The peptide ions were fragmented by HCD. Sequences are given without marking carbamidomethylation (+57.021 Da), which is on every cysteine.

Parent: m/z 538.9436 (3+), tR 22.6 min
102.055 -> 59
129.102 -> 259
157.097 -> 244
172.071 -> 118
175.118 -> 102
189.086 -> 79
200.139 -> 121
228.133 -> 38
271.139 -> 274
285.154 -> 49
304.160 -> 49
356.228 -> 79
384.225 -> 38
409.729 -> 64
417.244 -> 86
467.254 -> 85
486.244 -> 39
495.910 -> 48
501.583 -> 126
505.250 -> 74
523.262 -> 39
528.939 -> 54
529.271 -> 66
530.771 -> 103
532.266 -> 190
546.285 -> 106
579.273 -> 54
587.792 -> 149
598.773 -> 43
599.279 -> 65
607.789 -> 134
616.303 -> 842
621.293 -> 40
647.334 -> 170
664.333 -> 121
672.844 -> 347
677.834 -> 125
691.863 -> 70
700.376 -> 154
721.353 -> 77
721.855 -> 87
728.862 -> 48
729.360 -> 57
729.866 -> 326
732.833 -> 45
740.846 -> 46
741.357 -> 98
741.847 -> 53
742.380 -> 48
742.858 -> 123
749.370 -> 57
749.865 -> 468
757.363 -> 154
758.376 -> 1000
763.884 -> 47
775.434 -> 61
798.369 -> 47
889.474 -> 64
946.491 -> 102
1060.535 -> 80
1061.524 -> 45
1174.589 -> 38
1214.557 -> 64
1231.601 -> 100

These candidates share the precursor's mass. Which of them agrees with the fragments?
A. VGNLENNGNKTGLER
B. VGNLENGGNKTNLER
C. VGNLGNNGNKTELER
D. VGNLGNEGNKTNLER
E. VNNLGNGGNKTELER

C, i.e. VGNLGNNGNKTELER. Matching the b and y ions to the spectrum gives 13 for A, 12 for B, 19 for C, 16 for D and 11 for E.

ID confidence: 99%
Peak assignments: y14^2 (758.38), y11^2 (616.30), y14-17^2 (749.87), y12^2 (672.84), y13^2 (729.87), b3 (271.14), a2 (129.10), b2 (157.10), y5 (647.33), y10^2 (587.79), y11-17^2 (607.79), int(NL-28) (200.14), y12-17^2 (664.33), int(GN) (172.07), y4 (546.29), y9^2 (530.77), y1 (175.12), y8 (946.49), y11 (1231.60), y13-17^2+i (721.86), y3 (417.24), y9 (1060.54), a4 (356.23), y13-17^2 (721.35), y7 (889.47), y6 (775.43), imm. E (102.06), y14-18^2 (749.37), y2 (304.16), int(GNL) (285.15), int(NL) (228.13), b4 (384.23)